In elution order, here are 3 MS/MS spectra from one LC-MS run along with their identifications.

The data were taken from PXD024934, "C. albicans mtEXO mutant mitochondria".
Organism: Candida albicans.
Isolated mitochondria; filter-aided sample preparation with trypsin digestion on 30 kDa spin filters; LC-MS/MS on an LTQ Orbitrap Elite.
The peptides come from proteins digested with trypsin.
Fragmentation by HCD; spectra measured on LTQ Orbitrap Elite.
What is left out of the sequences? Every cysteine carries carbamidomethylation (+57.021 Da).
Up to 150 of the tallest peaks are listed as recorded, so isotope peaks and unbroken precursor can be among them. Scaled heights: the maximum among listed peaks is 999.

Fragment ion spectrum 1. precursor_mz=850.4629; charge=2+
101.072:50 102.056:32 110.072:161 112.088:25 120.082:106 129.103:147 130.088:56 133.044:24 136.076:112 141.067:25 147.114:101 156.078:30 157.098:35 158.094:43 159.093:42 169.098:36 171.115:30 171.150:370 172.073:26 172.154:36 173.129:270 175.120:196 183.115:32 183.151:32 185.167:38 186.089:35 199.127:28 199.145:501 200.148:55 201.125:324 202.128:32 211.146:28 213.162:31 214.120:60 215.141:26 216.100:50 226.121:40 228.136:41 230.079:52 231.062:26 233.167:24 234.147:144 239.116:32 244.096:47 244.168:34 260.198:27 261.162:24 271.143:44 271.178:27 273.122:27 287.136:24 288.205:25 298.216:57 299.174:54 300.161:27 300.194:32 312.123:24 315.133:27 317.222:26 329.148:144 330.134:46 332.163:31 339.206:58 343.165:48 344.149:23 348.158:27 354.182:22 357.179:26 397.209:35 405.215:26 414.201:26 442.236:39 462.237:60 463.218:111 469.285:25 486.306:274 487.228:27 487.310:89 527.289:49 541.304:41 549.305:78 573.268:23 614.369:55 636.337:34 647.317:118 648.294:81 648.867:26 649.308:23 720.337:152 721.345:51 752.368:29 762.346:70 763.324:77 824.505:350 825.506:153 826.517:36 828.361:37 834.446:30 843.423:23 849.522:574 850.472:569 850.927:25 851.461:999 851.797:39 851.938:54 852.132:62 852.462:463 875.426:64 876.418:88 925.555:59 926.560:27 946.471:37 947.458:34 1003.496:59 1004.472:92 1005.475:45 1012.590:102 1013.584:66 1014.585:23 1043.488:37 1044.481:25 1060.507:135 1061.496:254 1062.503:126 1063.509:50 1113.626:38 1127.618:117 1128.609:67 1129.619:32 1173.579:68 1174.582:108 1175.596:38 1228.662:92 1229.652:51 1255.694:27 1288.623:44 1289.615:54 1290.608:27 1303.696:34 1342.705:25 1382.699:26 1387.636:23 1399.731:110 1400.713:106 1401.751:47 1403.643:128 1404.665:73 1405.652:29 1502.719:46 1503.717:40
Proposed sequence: SLVGNTDSTPLQPTIR with an M+1 precursor (very strong, 99%)
Labelled peaks: 101.072 [immonium Q], 112.088 [immonium R-17], 158.094 [y(1)-17], 173.129 [a(2)], 175.120 [y(1)], 183.115 [b(2)-18], 201.125 [b(2)], 202.128 [b(2)+i], 271.143 [VGN internal], 271.178 [y(2)-17], 273.122 [GNT internal], 288.205 [y(2)], 300.194 [b(3)], 339.206 [b(4)-18], 469.285 [y(4)-17], 486.306 [y(4)], 487.310 [y(4)+i], 614.369 [y(5)], 824.505 [y(7)], 825.506 [y(7)+i], 826.517 [y(7)+2i], 875.426 [b(9)], 925.555 [y(8)], 926.560 [y(8)+i], 1012.590 [y(9)], 1127.618 [y(10)], 1228.662 [y(11)], 1342.705 [y(12)], 1382.699 [y(13)-17], 1399.731 [y(13)]

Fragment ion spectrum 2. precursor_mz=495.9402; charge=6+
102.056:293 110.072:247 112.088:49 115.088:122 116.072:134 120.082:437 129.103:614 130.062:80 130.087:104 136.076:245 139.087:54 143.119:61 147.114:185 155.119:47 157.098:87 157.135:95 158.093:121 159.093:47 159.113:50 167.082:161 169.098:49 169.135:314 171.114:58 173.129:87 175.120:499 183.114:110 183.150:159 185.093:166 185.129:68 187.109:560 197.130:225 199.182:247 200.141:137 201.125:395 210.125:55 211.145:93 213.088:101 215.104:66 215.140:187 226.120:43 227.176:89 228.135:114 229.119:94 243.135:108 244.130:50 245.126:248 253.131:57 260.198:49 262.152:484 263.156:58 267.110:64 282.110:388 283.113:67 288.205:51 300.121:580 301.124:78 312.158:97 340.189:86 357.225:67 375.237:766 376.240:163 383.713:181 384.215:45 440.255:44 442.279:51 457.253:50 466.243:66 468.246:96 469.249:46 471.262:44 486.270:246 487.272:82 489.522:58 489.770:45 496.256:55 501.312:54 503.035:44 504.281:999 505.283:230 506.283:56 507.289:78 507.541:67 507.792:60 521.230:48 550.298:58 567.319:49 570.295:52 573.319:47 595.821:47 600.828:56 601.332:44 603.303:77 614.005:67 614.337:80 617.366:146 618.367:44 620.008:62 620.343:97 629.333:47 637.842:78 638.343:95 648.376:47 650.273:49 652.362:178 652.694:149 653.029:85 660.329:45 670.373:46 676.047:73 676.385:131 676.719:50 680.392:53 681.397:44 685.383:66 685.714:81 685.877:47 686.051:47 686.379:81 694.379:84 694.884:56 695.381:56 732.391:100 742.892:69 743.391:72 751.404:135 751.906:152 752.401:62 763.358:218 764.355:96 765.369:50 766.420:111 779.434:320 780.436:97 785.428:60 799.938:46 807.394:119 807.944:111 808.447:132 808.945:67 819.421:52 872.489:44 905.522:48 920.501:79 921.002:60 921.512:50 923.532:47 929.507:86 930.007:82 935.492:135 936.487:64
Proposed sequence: KAHEHGFKPLELNIKDPVPSDIEISR with an M+1 precursor (very strong, 99%)
Labelled peaks: 102.056 [immonium E], 110.072 [immonium H], 112.088 [immonium R-17], 120.082 [immonium F], 158.093 [y(1)-17], 175.120 [y(1)], 183.114 [b(2)-17], 200.141 [b(2)], 244.130 [y(4)-17^2], 245.126 [y(2)-17], 262.152 [y(2)], 263.156 [y(2)+i], 282.110 [PSD-18 internal], 283.113 [PSD-18 internal+i], 300.121 [PSD internal], 301.124 [PSD internal+i], 312.158 [DPV internal], 340.189 [PLE internal], 357.225 [y(3)-18], 375.237 [y(3)], 376.240 [y(3)+i], 440.255 [KDPV internal], 466.243 [b(4)], 468.246 [b(8)^2], 471.262 [NIKD internal], 486.270 [y(4)-18], 487.272 [y(4)-18+i], 504.281 [y(4)], 505.283 [y(4)+i], 506.283 [y(4)+2i], 567.319 [PLELN internal], 573.319 [b(10)^2], 603.303 [b(5)], 617.366 [y(5)], 618.367 [y(5)+i], 620.008 [b(16)^3], 620.343 [b(16)^3+i], 629.333 [b(11)-17^2], 637.842 [b(11)^2], 638.343 [b(11)^2+i], 652.362 [b(17)^3], 652.694 [b(17)^3+i], 653.029 [b(17)^3+2i], 660.329 [b(6)], 685.383 [b(18)^3], 685.714 [b(18)^3+i], 685.877 [b(12)-17^2], 686.051 [b(18)^3+2i], 686.379 [b(12)-17^2+i], 694.379 [b(12)^2], 694.884 [b(12)^2+i], 695.381 [b(12)^2+2i], 732.391 [y(6)], 742.892 [b(13)-17^2], 743.391 [b(13)-17^2+i], 751.404 [b(13)^2], 751.906 [b(13)^2+i], 752.401 [b(13)^2+2i], 807.394 [b(7)], 807.944 [b(14)^2], 808.447 [b(14)^2+i], 808.945 [b(14)^2+2i], 819.421 [y(7)], 920.501 [b(16)-18^2], 921.002 [b(16)-18^2+i], 929.507 [b(16)^2], 930.007 [b(16)^2+i], 935.492 [b(8)]

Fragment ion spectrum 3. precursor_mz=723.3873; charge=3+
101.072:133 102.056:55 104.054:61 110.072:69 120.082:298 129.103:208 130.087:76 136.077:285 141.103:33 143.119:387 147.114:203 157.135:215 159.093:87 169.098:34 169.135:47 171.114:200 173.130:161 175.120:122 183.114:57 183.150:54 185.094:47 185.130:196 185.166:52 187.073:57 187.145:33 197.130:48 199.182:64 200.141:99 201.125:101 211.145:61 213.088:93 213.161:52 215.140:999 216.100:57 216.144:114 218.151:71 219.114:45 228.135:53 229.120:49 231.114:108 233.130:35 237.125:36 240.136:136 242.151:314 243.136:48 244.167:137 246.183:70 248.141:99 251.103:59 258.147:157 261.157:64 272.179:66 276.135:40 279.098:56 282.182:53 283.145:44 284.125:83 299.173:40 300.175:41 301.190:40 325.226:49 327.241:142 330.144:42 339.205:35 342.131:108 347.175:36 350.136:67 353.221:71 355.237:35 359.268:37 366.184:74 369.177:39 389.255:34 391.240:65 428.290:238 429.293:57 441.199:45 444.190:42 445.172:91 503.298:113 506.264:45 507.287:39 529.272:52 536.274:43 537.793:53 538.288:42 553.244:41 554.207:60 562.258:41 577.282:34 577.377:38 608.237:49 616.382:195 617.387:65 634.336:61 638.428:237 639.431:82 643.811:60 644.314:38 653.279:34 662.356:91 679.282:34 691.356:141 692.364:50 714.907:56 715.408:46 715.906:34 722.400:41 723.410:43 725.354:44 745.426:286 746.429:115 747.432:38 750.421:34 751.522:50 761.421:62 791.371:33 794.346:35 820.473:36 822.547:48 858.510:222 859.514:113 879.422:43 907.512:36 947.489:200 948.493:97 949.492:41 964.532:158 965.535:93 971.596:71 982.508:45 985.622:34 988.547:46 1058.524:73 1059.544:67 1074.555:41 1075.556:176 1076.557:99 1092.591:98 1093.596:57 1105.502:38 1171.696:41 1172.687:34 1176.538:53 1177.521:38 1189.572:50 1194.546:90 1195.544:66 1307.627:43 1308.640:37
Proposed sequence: AIENNHDIDTALLELNTLR with an M+3 precursor (strong, 90%)
Labelled peaks: 102.056 [immonium E], 110.072 [immonium H], 157.135 [a(2)], 175.120 [y(1)], 185.130 [b(2)], 389.255 [y(3)], 503.298 [y(4)], 562.258 [b(10)^2], 616.382 [y(5)], 617.387 [y(5)+i], 745.426 [y(6)], 746.429 [y(6)+i], 747.432 [y(6)+2i], 794.346 [b(7)], 858.510 [y(7)], 859.514 [y(7)+i], 971.596 [y(8)], 1105.502 [b(10)-18], 1176.538 [b(11)-18], 1177.521 [b(11)-17], 1194.546 [b(11)], 1195.544 [b(11)+i], 1307.627 [b(12)], 1308.640 [b(12)+i]